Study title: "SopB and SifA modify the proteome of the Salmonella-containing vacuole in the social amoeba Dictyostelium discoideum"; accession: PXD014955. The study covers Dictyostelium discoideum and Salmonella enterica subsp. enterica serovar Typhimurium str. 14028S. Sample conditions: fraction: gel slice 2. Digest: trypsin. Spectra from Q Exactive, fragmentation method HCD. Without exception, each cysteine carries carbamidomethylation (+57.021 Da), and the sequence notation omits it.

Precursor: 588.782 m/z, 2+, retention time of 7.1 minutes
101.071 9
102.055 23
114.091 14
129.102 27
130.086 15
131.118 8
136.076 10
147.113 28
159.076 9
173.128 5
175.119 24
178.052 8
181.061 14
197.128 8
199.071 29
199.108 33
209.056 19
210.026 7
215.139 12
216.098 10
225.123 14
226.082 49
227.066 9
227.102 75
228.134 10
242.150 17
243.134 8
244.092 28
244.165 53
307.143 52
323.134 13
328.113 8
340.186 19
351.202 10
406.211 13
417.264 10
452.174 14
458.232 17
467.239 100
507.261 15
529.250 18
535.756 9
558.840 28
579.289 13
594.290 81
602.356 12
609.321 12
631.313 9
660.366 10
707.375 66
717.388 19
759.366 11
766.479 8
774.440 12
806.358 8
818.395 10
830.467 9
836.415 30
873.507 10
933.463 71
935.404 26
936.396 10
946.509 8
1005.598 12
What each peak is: a1+ (102.055); y1-H2O+ (129.102); y1-NH3+ (130.086); y1+ (147.113); PE-CO internal (199.108); EI-CO internal (215.139); a2+ (216.098); EI-H2O internal (225.123); b2-H2O+ (226.082); b2-NH3+ (227.066); PE internal (227.102); EI internal (243.134); b2+ (244.092); y2+ (307.143); b3-H2O+ (323.134); PEI internal (340.186); y3+ (406.211); b4-H2O+ (452.174); y8-H2O++ (458.232); y8++ (467.239); y4+ (507.261); y5+ (594.290); y6+ (707.375); y7+ (836.415); y8+ (933.463)
Leading candidate: ENPEISTVCK
Probability: 99%
Elemental formula: C48H81N13O19S
Calculated mass: 1175.5492 Da
Share of listed intensity explained: 61%
Bond coverage: 8 of 9
Observed mass: 1175.549 Da